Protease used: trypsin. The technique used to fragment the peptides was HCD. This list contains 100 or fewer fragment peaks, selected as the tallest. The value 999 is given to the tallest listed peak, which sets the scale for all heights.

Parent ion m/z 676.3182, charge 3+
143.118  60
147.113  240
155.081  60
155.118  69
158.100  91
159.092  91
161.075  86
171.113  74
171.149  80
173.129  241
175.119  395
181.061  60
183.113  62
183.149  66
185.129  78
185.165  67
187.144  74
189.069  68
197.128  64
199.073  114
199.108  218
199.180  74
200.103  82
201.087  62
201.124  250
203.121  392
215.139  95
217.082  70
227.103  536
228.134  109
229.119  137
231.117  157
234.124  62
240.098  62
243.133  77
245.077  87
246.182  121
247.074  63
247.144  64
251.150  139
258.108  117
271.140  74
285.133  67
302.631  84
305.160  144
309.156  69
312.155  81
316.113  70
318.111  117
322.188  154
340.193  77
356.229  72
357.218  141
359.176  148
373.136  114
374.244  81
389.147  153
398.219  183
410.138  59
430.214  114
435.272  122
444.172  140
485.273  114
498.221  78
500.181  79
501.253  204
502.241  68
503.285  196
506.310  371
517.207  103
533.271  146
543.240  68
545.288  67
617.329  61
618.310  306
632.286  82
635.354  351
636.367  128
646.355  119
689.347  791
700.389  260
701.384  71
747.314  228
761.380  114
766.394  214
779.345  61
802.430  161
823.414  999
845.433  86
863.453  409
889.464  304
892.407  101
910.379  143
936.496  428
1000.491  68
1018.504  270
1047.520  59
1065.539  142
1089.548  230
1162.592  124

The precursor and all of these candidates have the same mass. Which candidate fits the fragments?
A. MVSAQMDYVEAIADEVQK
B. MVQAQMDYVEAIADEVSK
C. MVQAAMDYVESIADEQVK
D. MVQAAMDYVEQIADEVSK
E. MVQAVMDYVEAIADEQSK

C fits best. In terms of matched b and y ions, the counts are 7 for A, 4 for B, 16 for C, 10 for D and 5 for E.

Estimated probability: 99%
Marked peaks: y1 147.11; a2 203.12; b2 231.12; y2 246.18; QAA internal 271.14; ADE internal 316.11; AMD internal 318.11; y3-H2O 356.23; y3-NH3 357.22; b3 359.18; DEQ internal 373.14; y3 374.24; AAMD internal 389.15; MDY internal 410.14; b4 430.21; ADEQ internal 444.17; y4-H2O 485.27; b5 501.25; y4 503.29; y5 618.31; b6 632.29; y6 689.35; b7 747.31; y7 802.43; y8 889.46; b8 910.38; y9-H2O 1000.49; y9 1018.50